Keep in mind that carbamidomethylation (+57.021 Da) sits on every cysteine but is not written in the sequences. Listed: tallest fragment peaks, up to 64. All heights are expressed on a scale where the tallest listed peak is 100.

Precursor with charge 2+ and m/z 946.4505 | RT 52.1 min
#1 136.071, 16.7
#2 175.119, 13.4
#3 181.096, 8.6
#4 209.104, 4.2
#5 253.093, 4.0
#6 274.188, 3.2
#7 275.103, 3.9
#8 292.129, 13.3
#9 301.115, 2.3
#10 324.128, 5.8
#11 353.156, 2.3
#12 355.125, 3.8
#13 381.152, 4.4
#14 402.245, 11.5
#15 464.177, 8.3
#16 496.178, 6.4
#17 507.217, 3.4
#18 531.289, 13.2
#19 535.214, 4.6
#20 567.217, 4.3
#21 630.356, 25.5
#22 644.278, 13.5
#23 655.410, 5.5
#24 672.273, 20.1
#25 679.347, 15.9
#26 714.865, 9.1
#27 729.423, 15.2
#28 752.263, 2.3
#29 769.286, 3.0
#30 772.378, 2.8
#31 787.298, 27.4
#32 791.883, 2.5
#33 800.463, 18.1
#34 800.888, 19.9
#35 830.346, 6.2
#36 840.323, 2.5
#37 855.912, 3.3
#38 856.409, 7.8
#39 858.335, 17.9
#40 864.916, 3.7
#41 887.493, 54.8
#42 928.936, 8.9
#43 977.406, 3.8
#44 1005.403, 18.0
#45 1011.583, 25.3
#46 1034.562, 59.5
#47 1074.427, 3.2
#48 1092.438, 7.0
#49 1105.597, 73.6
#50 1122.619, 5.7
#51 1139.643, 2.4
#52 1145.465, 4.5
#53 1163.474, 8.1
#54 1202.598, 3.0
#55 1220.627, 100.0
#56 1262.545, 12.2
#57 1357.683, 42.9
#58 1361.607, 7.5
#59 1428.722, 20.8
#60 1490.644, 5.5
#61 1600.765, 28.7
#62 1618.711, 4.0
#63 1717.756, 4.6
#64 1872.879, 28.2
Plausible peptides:
#1 YQGDAHDAFSAVVEQVR (prob. 0.99)
Mods: none
Calculated mass: 1890.8860 Da
Error: +0.2 ppm
Matched intensity: 86%
Backbone bonds with an ion: 16 of 16
Measured neutral mass: 1890.886 Da
Residues the ladder does not order: none
Marked peaks: y1 = 175.119, int AH = 209.104, int HD = 253.093, y2 = 274.188, b2-NH3 = 275.103, b2 = 292.129, int QGD = 301.115, int DAH = 324.128, int GDAH = 381.152, y3 = 402.245, b4 = 464.177, a5 = 507.217, y4 = 531.289, b5 = 535.214, y5 = 630.356, a6 = 644.278, b6 = 672.273, y12^2 = 679.347, y13^2 = 714.865, y6 = 729.423, b7-H2O = 769.286, y14^2 = 772.378, b7 = 787.298, y15-H2O^2 = 791.883, y7 = 800.463, y15^2 = 800.888, a8 = 830.346, b8-H2O = 840.323, y16-H2O^2 = 855.912, y16-NH3^2 = 856.409, b8 = 858.335, y16^2 = 864.916, y8 = 887.493, a9 = 977.406, b9 = 1005.403, y9 = 1034.562, b10-H2O = 1074.427, b10 = 1092.438, y10 = 1105.597, b11-H2O = 1145.465, b11 = 1163.474, y11 = 1220.627, b12 = 1262.545, y12 = 1357.683, b13 = 1361.607, y13 = 1428.722, b14 = 1490.644, y15 = 1600.765, b15 = 1618.711

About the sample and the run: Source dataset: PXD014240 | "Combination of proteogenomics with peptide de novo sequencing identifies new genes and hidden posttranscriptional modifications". In terms of species, the sample is from Sordaria macrospora. Conditions of this sample: strain: R19027 (wild type); genotype: wild type; genome: PRJNA391581; material: mycelium; time: 7 days; medium: BMM liquid medium; method: trypsin digestion, pH 8. Cleavage enzyme: trypsin.